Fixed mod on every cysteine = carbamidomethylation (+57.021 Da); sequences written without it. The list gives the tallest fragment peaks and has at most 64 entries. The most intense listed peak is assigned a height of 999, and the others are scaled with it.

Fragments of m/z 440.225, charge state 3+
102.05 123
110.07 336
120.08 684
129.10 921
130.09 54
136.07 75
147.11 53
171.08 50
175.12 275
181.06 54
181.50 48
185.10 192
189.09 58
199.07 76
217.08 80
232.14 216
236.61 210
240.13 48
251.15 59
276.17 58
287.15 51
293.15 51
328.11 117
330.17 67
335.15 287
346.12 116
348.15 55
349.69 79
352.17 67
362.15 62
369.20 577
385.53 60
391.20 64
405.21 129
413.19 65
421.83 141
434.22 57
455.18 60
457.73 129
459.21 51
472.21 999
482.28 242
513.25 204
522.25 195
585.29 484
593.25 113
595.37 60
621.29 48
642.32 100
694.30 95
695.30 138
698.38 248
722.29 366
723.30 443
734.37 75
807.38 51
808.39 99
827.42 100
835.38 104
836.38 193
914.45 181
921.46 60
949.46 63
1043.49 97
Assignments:
| m/z | ion |
|---|---|
| 175.12 | y1+ +R |
| 335.15 | y2+ +C |
| 472.21 | y3+ +H |
| 236.61 | y3++ |
| 585.29 | y4+ +I |
| 293.15 | y4++ |
| 698.38 | y5+ +L |
| 349.69 | y5++ |
| 827.42 | y6+ +E |
| 914.45 | y7+ +S |
| 457.73 | y7++ |
| 1043.49 | y8+ +E |
| 522.25 | y8++ |
| 391.20 | y9+++ +K |
| 276.17 | b2+ +FK |
| 405.21 | b3+ +E |
| 621.29 | b5+ +SE |
| 734.37 | b6+ +L |
| 455.18 | y3-NH3+ |
| 513.25 | y8-H2O++ |
| 434.22 | prec-H2O+++ |
| 189.09 | internal ES-CO |
| 199.07 | internal ES-H2O |
| 217.08 | internal ES |
| 251.15 | internal IH |
| 328.11 | internal ESE-H2O |
| 330.17 | internal SEL |
| 346.12 | internal ESE |
| 459.21 | internal ESEL |
| 102.05 | immonium E |
| 110.07 | immonium H |
| 120.08 | immonium F |
Best hit: FKESELIHCR
Reliability: near certain
Next best: -
Molecular formula: C57H91N17O17S | Calculated monoisotopic mass: 1317.6500 Da | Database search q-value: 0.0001 | Protein's organism: Pisum sativum | Neutral mass: 1317.653 Da | Order not shown by the fragments: none

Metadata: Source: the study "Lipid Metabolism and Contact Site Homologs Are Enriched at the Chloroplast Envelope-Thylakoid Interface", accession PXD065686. In terms of species, the sample is from Lathyrus oleraceus. Recorded for this sample: material: chloroplast membrane fraction; extract: sucrose gradient membrane fraction, in-gel tryptic digest. Enzyme: trypsin. Acquisition instrument: Orbitrap Eclipse.